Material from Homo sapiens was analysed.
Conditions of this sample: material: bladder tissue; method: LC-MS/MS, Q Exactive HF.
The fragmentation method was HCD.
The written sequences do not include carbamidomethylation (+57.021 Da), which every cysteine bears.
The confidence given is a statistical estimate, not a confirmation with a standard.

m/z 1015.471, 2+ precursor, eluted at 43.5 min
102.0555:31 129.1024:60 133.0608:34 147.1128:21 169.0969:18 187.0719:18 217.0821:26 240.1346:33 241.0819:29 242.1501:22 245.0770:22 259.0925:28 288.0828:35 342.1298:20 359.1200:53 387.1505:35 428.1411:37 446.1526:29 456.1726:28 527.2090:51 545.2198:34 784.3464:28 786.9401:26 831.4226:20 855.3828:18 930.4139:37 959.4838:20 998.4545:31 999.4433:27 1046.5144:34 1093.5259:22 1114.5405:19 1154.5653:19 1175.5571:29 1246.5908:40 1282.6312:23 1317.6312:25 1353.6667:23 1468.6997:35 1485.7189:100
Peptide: VN(deam)GDASPAAAESGAKEELQAN
Chance of being right: 0.90
Mods: deamidation on N2
Theoretical neutral mass: 2028.9236 Da
Matched intensity: 64%
Backbone bonds with an ion: 9 of 20
Source protein: Myristoylated alanine-rich C-kinase substrate (MARCKS, P29966)
Measured neutral mass: 2028.927 Da
Ion assignments:
  102.06 imm(E)
  133.06 y1
  169.10 internal PA
  187.07 y2-NH3
  217.08 internal ES
  240.13 internal PAA
  241.08 internal EE-H2O
  242.15 internal LQ
  259.09 internal EE
  288.08 internal N(deam)GD
  359.12 internal N(deam)GDA
  387.15 b4
  527.21 b6-H2O
  545.22 b6
  784.35 b9
  831.42 y7
  855.38 b10
  959.48 y9
  1046.51 y10
  1175.56 y11
  1246.59 y12
  1317.63 y13
  1468.70 y15-NH3
  1485.72 y15